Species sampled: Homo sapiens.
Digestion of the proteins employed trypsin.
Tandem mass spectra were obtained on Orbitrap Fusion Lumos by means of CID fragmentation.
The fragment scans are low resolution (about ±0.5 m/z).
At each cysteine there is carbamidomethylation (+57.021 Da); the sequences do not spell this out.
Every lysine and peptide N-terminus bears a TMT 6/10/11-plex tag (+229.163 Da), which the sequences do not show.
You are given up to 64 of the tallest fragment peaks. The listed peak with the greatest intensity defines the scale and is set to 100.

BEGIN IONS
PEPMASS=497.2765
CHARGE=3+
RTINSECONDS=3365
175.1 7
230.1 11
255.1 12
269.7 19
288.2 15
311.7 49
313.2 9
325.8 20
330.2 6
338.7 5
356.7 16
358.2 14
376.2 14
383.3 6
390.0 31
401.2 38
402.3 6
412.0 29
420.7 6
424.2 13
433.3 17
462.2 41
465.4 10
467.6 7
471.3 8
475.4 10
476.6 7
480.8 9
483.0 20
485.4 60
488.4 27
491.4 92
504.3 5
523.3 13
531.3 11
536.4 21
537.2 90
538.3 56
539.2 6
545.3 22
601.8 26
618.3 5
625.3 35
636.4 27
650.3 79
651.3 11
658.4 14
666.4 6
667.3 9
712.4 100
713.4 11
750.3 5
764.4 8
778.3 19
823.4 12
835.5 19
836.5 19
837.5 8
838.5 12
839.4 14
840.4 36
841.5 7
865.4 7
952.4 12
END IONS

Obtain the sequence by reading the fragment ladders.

The precursor ion (m/z 497.2765, charge 3+) has a neutral mass of 1488.808 Da.

The y series goes from the C-terminus, and its starting value is water plus a proton (19.018):
y1 175.1: +156.1 = R
y2 288.2: +113.1 = L/I
y3 401.2: +113.0 = L/I
y4 538.3: +137.1 = H
y5 625.3: +87.0 = S
y6 712.4: +87.1 = S
y7 840.4: +128.0 = Q
Between the last y ion and the whole peptide (MH+): 649.4 = a gap, not read here

b ladder as read from the N-terminus, with a proton (1.007) as the base:
b1 390.0: +389.0 = C(+57.02) with the terminal +229.16
b2 537.2: +147.2 = F
b3 650.3: +113.1 = L/I
b4 778.3: +128.0 = Q
b5 865.4: +87.1 = S
b6 952.4: +87.0 = S

The peptide CFIQSSHLIR is the match, with a theoretical mass of 1488.807 Da. The masses do not tell L from I, so that choice is not read from the ladders.

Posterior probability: 0.99
Assignments:
712.4: y6
491.4: precursor-H2O+++
537.2: b2
650.3: b3
538.3: y4
401.2: y3
840.4: y7
625.3: y5
390.0: b1
601.8: b8++
545.3: b7++
536.4: b7-H2O++
778.3: b4
433.3: b5++
356.7: y6++
288.2: y2
658.4: b9++
424.2: b5-H2O++
952.4: b6
823.4: y7-NH3
651.3: b3 13C
713.4: y6 13C
313.2: y5++
865.4: b5
467.6: b6-H2O++
175.1: y1
841.5: y7 13C
420.7: y7++
383.3: y3-H2O
539.2: y4 13C
402.3: y3 13C
750.3: a4